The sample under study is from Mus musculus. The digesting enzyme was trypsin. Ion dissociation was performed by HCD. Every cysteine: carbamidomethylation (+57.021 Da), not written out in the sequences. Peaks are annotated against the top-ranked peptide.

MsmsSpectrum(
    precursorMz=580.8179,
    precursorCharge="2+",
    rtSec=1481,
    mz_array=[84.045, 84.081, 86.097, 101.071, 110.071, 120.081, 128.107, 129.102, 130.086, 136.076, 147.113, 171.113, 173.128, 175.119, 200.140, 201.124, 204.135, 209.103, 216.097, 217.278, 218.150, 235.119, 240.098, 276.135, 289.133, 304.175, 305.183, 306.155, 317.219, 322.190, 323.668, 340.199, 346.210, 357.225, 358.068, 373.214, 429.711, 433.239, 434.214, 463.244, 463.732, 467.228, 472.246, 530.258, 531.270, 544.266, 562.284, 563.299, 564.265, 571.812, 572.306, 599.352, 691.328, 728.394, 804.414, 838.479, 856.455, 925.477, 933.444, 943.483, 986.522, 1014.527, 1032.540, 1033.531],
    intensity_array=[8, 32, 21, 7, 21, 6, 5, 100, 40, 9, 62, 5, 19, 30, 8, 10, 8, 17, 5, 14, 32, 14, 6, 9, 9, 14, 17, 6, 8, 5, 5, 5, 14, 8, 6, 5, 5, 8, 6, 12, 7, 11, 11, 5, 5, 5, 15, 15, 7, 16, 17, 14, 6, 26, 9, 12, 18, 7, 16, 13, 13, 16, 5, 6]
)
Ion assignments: 147.113 (y1 +K) | 218.150 (y2 +A) | 305.183 (y3 +S) | 433.239 (y4 +Q) | 562.284 (y5 +E) | 691.328 (y6 +E) | 804.414 (y7 +L) | 201.124 (b2 +SL) | 357.225 (b3 +R) | 599.352 (b5 +LE) | 728.394 (b6 +E) | 856.455 (b7 +Q) | 943.483 (b8 +S) | 472.246 (b8 2+) | 1014.527 (b9 +A) | 129.102 (y1-H2O) | 130.086 (y1-NH3) | 200.140 (y2-H2O) | 544.266 (y5-H2O) | 340.199 (b3-NH3) | 925.477 (b8-H2O) | 463.244 (b8-H2O 2+) | 463.732 (b8-NH3 2+) | 173.128 (a2) | 986.522 (a9) | 571.812 (p-H2O 2+) | 572.306 (p-NH3 2+) | 216.097 (QS internal) | 84.045 (imm(E-H2O)) | 84.081 (imm(K-NH3)) | 86.097 (imm(L/I)) | 101.071 (imm(Q))
Top candidate: SLRLEEQSAK (confidence 0.99)
Calculated mass: 1159.6197 Da
Mass error: +1.3 ppm
Intensity explained: 65%
Backbone bonds with an ion: 8 of 9
Protein's organism: Mus musculus
Residues the ladder does not order: S1-L2